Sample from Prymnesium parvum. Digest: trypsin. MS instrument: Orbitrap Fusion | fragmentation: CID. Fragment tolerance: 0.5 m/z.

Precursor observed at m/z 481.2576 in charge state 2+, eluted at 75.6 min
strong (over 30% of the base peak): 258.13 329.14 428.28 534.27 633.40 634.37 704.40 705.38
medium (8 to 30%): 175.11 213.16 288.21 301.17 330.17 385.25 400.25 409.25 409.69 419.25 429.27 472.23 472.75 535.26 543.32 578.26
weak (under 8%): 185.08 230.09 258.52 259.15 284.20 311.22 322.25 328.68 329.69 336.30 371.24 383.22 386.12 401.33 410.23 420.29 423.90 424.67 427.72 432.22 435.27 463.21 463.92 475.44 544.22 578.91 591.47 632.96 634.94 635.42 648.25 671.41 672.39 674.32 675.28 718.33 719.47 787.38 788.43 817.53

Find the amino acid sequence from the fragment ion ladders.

The precursor, m/z 481.2576 with charge state 2+, has neutral mass 960.501 Da.

Start at 19.018 (water plus a proton) and follow the y series from the C-terminus:
y1 175.11: +156.09 = R
y2 288.21: +113.10 = L/I
y3 419.25: +131.04 = M
y4 534.27: +115.02 = D
y5 633.40: +99.13 = V
y6 704.40: +71.00 = A
y7 817.53: +113.13 = L/I
From the last y ion to the intact peptide (MH+): 143.98 = a gap that fits G + S (order open)

Reading from the N-terminal end, the b series starts at a proton (1.007):
b? 258.13: +257.12 = a gap that fits A + W, or C(+57.02) + P, or E + K/Q, or R + T (order open)
b? 329.14: +71.01 = A
b? 428.28: +99.14 = V
b? 543.32: +115.04 = D
b? 674.32: +131.00 = M
b? 787.38: +113.06 = L/I
Remaining mass between the last b ion and MH+ - H2O: 156.12 = R

Putting the steps together: [143.98]LAVDMLR. This is not a full sequence. L is written for L/I.

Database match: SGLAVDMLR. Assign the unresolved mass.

143.98 Da is SG, whose residues add up to 144.053.
Total: 960.506 Da calculated, 960.501 Da from the precursor.

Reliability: firm
Marked peaks: 175.11 is y1; 288.21 is y2; 419.25 is y3; 534.27 is y4; 633.40 is y5; 704.40 is y6; 817.53 is y7; 409.25 is y7++; 258.13 is b3; 329.14 is b4; 428.28 is b5; 543.32 is b6; 674.32 is b7; 787.38 is b8; 311.22 is b4-H2O; 230.09 is a3; 301.17 is a4; 400.25 is a5 or y7-H2O++; 472.23 is prec-H2O++; 420.29 is y3 M+1; 429.27 is b5 M+1; 535.26 is y4 M+1; 544.22 is b6 M+1; 634.37 is y5 M+1; 675.28 is b7 M+1; 705.38 is y6 M+1; 788.43 is b8 M+1